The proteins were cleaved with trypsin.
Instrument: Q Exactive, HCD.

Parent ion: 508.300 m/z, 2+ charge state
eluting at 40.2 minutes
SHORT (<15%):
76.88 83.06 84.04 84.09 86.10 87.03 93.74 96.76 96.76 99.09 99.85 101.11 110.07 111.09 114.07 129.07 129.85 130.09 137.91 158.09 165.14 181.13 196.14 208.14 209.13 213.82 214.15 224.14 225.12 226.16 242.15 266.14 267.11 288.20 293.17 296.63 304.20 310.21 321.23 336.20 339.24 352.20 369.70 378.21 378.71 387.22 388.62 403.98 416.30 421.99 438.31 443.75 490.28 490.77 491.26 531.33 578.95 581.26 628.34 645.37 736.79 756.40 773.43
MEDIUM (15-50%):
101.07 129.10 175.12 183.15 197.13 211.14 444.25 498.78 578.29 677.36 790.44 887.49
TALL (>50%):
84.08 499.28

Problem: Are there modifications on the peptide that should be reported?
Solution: No modifications to list.

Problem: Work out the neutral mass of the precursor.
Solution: Mass (neutral) 1014.585 Da, computed as (m/z − 1.00728) × 2.

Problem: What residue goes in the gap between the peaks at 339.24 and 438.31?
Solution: Subtraction gives 99.07, which matches the residue mass of valine (V) (99.07).

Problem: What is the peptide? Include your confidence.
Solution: KPLVSTSQR (high, 99%)

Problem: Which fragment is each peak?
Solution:
y1: 175.12
y4: 491.26
y5: 578.29
y6: 677.36
y7: 790.44
y8: 887.49
y8^2: 444.25
b2: 226.16
b3: 339.24
b4: 438.31
y1-NH3: 158.09
y7-NH3: 773.43
y7-NH3^2: 387.22
b2-H2O: 208.14
b2-NH3: 209.13
b3-H2O: 321.23
b4-NH3^2: 211.14
a1: 101.11
int(PLV): 310.21
imm. Q-NH3: 84.04
imm. K-NH3: 84.08
imm. L/I: 86.10
imm. Q: 101.07